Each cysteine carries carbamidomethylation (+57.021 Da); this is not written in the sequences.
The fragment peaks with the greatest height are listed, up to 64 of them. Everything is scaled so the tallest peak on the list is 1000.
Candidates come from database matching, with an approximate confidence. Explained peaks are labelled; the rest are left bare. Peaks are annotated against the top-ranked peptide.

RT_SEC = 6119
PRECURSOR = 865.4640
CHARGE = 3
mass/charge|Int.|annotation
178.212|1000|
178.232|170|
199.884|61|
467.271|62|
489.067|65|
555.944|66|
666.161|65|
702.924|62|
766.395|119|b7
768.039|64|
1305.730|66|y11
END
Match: HLVMGDIPAAVNAFQEAASLLGK[GG]K (50%); else HLVMGDIPAAVNAFQEAASLLGKK[GG] (10%); else something unlisted (40%)
Same sequence; the site is what is uncertain.
Observed mass: 2593.370 Da

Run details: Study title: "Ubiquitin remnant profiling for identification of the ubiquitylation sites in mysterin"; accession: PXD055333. The biological material was derived from Homo sapiens. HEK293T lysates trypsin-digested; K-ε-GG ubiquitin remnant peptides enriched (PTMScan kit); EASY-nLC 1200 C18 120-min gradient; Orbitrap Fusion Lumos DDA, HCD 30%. The sample: strain: HEK293T; material: cells; extract: K-ε-GG ubiquitin remnant peptide enrichment. Peptides were produced with trypsin as the protease. For these measurements the instrument was Orbitrap Fusion Lumos and fragmentation was done by HCD.